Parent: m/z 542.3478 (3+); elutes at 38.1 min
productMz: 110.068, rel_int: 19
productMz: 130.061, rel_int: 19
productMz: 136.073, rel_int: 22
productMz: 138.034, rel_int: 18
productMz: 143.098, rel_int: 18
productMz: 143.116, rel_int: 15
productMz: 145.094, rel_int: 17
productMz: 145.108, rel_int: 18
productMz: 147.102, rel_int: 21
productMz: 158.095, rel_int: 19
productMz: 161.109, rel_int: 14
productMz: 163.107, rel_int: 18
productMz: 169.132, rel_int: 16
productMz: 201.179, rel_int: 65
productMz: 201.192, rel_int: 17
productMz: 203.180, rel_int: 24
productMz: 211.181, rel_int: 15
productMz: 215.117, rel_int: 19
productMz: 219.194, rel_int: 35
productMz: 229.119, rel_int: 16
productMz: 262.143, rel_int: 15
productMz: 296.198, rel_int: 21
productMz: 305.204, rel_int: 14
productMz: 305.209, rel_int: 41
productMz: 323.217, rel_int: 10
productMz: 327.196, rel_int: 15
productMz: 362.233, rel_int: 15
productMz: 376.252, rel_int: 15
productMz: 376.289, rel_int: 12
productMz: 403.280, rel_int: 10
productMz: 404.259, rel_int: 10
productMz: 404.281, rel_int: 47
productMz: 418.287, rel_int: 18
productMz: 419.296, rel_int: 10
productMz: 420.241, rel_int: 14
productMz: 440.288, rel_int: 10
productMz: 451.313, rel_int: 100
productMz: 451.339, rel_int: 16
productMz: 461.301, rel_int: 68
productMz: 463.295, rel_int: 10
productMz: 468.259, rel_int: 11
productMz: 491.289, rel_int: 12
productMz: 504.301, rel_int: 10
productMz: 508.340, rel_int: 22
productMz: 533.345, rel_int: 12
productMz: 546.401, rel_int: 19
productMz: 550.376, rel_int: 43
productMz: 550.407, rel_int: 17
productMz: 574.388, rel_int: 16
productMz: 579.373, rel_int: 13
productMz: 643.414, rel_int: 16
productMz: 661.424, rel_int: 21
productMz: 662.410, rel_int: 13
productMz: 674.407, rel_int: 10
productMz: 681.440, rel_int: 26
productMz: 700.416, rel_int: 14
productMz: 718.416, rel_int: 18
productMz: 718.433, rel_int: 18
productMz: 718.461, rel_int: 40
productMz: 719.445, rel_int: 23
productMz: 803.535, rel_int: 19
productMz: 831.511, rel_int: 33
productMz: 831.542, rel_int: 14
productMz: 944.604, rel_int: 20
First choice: [iTRAQ8plex]-VGLSGILMVK[iTRAQ8plex] (prob. 99%)
Modifications: an iTRAQ 8-plex tag on the N-terminus and an iTRAQ 8-plex tag on K10 | Theoretical neutral mass: 1624.0207 Da | Error: +0.5 ppm | Intensity explained: 36% | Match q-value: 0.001 | Observed mass: 1624.022 Da | Order taken from the database: none
Annotation: 305.209: whole tag, 376.289: a1+, 404.281: b1+, 451.313: y1+, 461.301: b2+, 546.401: a3+, 550.376: y2+, 574.388: b3+, 643.414: b4-H2O+, 661.424: b4+, 681.440: y3+, 700.416: b5-H2O+, 718.433: b5+, 831.511: b6+, 944.604: b7+

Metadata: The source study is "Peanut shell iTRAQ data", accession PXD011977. Source species: Arachis hypogaea. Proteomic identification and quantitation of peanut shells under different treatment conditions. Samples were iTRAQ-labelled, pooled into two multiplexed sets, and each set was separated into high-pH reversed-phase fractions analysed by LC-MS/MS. Experimental condition: run type: fraction series; material: shell; extract: high-pH reversed-phase peptide fraction; itraq channels: mixed treatment conditions. The digestion used trypsin. Spectra from TripleTOF 5600.